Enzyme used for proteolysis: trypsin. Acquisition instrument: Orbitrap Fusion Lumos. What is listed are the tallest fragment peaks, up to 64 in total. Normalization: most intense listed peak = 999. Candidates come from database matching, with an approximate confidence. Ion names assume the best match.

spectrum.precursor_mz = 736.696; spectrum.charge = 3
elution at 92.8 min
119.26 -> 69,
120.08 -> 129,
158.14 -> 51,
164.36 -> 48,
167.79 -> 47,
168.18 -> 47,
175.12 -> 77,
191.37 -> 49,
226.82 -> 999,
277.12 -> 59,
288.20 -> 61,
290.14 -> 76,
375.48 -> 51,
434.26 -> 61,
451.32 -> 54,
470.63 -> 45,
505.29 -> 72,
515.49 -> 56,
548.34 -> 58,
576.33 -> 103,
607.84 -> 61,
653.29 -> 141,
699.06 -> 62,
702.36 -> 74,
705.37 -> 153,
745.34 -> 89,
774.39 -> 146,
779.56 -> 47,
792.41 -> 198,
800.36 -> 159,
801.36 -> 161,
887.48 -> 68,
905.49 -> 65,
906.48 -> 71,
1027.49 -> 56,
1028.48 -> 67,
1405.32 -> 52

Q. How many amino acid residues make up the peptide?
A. Number of residues: 16.

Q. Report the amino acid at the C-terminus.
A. It is arginine (R).

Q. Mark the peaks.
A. 792.41 = b5, 801.36 = y6 M+1, 800.36 = y6, 705.37 = b4, 774.39 = b5-H2O, 653.29 = y5, 120.08 = imm F, 576.33 = b3, 175.12 = y1, 290.14 = y2, 505.29 = b2, 887.48 = b6-H2O, 1028.48 = y8 M+1, 905.49 = b6, 434.26 = b1, 277.12 = int. FE, 548.34 = a3, 1027.49 = y8

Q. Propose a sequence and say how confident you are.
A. (tmtpro)-EAAESLFENLFFSEDR
Probability: 0.99

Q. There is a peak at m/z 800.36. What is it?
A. The peak at m/z 800.36 comes from y6, that is, the last 6 residues (FFSEDR), charge 1+.

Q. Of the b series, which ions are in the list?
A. b1, b2, b3, b4, b5 and b6.

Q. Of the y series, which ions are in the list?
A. y1, y2, y5, y6 and y8.

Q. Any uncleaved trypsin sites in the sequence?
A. Zero.